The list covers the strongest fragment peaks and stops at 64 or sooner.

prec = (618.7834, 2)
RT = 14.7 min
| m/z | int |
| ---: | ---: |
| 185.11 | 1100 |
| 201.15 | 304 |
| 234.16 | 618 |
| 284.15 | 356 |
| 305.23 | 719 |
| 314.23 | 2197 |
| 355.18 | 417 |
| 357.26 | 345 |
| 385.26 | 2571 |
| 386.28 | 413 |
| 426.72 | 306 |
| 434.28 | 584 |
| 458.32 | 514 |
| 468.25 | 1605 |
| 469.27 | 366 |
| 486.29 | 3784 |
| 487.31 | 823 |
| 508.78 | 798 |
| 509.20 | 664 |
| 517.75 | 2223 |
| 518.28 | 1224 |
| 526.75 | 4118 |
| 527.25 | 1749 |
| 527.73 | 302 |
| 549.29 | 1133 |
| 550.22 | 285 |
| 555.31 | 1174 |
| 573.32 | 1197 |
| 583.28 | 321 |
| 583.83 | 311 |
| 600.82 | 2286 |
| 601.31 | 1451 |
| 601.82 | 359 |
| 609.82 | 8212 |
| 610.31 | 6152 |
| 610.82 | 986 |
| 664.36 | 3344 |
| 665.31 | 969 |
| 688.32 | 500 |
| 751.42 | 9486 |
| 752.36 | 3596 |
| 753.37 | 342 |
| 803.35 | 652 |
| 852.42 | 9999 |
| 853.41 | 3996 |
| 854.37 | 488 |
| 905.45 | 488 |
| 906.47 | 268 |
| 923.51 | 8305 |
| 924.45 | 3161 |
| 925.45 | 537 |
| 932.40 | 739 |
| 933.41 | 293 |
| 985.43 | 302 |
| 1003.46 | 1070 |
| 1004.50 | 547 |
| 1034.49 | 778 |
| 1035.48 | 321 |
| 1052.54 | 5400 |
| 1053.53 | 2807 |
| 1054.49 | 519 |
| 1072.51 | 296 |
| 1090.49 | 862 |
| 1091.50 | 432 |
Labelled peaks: b2 = 185.11; y2 = 234.16; y3 = 305.23; b3 = 314.23; a4 = 357.26; b4 = 385.26; b4 M+1 = 386.28; y8(2+) = 426.72; y4 = 434.28; a5 = 458.32; b5-H2O = 468.25; b5 = 486.29; b5 M+1 = 487.31; y10-H2O(2+) = 517.75; y10(2+) = 526.75; y5 = 549.29; y5 M+1 = 550.22; b6-H2O = 555.31; b6 = 573.32; y11(2+) = 583.28; precursor-H2O(2+) = 609.82; y6 = 664.36; y6 M+1 = 665.31; b7 = 688.32; y7 = 751.42; y7 M+1 = 752.36; b8 = 803.35; y8 = 852.42; y8 M+1 = 853.41; y9-H2O = 905.45; y9 = 923.51; y9 M+1 = 924.45; b9 = 932.40; b9 M+1 = 933.41; b10-H2O = 985.43; b10 = 1003.46; b10 M+1 = 1004.50; y10-H2O = 1034.49; y10 = 1052.54; y10 M+1 = 1053.53; b11-H2O = 1072.51; b11 = 1090.49; b11 M+1 = 1091.50
Likeliest peptide: ALEATSDDEASK (almost certain)
Formula: C49H81N13O24 | Monoisotopic mass: 1235.5517 Da | Error: +0.4 ppm | Matched intensity: 82% | Protein: Extracellular solute-binding protein, family 5 (Blon_2012, B7GUD3) | Species: Bifidobacterium longum | Neutral mass: 1235.552 Da | Residues whose order the peaks leave open: none

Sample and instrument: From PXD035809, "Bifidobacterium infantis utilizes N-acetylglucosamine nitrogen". The study's record names Bifidobacterium longum subsp. infantis and Bifidobacterium longum subsp. infantis ATCC 15697 = JCM 1222 = DSM 20088. The sample: strain: ATCC 15697 (UMA 272); material: cells; medium: modified MRS with L-cysteine 0.03% only; time: mid-exponential phase. The digest was prepared with trypsin. Instrument | Orbitrap Fusion. Expect fragment mass errors of up to 0.5 m/z.